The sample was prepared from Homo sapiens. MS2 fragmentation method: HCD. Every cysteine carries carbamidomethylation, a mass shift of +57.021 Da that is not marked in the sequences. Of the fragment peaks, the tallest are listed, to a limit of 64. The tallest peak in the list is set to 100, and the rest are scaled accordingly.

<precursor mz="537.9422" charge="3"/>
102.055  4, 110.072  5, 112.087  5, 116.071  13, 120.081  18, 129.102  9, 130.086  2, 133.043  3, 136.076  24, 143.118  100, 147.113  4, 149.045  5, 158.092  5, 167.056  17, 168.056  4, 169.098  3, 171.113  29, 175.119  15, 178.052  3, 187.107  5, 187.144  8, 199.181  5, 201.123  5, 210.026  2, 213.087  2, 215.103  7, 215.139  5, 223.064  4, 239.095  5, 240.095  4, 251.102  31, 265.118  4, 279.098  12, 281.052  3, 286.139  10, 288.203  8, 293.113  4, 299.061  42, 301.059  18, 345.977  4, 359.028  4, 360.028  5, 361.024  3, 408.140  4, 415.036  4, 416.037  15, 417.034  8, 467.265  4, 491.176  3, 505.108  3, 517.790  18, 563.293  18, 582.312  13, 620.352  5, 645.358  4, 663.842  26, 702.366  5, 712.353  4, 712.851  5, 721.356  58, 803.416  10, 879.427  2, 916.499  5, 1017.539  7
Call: AVDYETLTRPFSGR (very strong, 99%)
Calculated mass: 1610.8053 Da; Mass error: -0.3 ppm; Explained intensity: 67%; Bonds covered: 7 of 13; Observed mass: 1610.805 Da; Order not shown by the fragments: A1-V2, L7-R9, P10-G13
Ion assignments: y1 = 175.12, y5 = 563.29, y8²⁺ = 467.27, y9²⁺ = 517.79, y10²⁺ = 582.31, y11²⁺ = 663.84, y12²⁺ = 721.36, b2 = 171.11, b3 = 286.14, y1-NH3 = 158.09, y6-NH3 = 702.37, y7-NH3 = 803.42, y8-NH3 = 916.50, y9-NH3 = 1017.54, y12-H2O²⁺ = 712.35, y12-NH3²⁺ = 712.85, a2 = 143.12, internal VD-CO = 187.11, internal TL-CO = 187.14, internal VD = 215.10, internal TL = 215.14, internal DY-CO = 251.10, internal YE-CO = 265.12, internal DY = 279.10, internal YE = 293.11, internal DYE = 408.14, imm. E = 102.06, imm. R-NH3 = 112.09, imm. F = 120.08, imm. Y = 136.08